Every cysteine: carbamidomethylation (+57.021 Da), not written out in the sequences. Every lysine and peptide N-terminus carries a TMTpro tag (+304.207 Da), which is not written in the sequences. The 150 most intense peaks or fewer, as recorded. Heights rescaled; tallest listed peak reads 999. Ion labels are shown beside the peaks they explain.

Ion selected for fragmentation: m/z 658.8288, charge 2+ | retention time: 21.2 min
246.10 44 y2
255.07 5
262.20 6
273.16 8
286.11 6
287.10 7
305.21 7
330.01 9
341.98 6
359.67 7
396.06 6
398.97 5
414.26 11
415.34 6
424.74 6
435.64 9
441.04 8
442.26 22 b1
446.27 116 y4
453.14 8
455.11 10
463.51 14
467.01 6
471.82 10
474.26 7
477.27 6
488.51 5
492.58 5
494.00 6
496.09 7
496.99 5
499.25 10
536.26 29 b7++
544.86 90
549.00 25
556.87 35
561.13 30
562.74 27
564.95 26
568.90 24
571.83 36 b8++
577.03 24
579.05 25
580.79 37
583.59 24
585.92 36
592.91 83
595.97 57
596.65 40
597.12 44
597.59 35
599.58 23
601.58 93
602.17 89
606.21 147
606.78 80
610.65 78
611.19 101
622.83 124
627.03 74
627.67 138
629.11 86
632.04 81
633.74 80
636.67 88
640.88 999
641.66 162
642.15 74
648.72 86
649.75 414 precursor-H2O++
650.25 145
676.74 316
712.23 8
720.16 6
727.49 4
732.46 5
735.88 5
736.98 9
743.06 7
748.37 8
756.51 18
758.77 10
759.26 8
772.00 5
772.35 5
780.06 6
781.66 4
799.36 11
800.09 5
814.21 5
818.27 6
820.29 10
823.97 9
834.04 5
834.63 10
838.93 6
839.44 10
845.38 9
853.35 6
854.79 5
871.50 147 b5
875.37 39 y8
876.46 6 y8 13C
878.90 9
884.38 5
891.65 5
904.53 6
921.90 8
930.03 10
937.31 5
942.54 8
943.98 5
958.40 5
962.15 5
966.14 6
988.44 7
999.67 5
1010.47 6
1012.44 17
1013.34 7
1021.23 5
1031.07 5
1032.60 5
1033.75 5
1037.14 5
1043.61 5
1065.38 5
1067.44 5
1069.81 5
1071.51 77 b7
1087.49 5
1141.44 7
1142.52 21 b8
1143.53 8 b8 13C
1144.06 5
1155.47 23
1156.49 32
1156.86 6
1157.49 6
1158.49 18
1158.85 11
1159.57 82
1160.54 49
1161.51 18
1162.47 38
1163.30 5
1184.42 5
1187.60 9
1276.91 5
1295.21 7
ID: HGQEDAEAR
Match probability: 99%
Bonds covered: 4 of 8; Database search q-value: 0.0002; Organism: Streptomyces formicae; Order not fixed by the main ion series: G2-D5, A6-E7

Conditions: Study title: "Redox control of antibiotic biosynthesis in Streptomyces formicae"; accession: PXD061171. Material from Streptomyces formicae was analysed. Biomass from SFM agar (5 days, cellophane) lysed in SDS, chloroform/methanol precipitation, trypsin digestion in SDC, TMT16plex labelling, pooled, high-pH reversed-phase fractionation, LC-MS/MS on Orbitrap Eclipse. Proteins were cut into peptides with trypsin. Which instrument and fragmentation? Orbitrap Eclipse and CID. MS2 resolution: low (0.5 m/z tolerance).